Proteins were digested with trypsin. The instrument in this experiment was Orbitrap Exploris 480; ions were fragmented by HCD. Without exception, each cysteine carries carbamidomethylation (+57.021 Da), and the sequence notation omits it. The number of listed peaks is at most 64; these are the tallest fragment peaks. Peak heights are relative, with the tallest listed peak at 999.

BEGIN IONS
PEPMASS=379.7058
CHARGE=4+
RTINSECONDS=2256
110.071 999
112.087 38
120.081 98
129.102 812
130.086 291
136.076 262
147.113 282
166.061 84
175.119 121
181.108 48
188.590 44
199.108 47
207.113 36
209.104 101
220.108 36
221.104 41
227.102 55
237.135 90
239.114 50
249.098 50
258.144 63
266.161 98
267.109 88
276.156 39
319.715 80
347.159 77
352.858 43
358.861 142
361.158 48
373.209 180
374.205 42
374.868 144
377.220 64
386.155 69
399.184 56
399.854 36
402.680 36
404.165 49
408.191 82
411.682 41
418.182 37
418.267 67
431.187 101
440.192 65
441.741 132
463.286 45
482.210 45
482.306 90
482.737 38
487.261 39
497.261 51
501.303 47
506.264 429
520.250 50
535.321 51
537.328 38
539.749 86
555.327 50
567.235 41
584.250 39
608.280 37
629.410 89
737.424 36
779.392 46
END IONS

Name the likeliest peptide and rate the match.
VHEHYLVHKPEK
How sure: 99%
Competing matches: none close

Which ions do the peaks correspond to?
110.071 -> immonium H, 129.102 -> y1-H2O, 130.086 -> y1-NH3, 136.076 -> immonium Y, 147.113 -> y1, 237.135 -> b2, 258.144 -> y2-H2O, 276.156 -> y2, 373.209 -> y3, 386.155 -> internal HEH-H2O, 404.165 -> internal HEH, 501.303 -> y4, 567.235 -> internal HEHY, 737.424 -> y6, 779.392 -> b6

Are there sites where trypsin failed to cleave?
No.

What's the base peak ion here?
Peak m/z 110.071 -> immonium H: the immonium ion of histidine.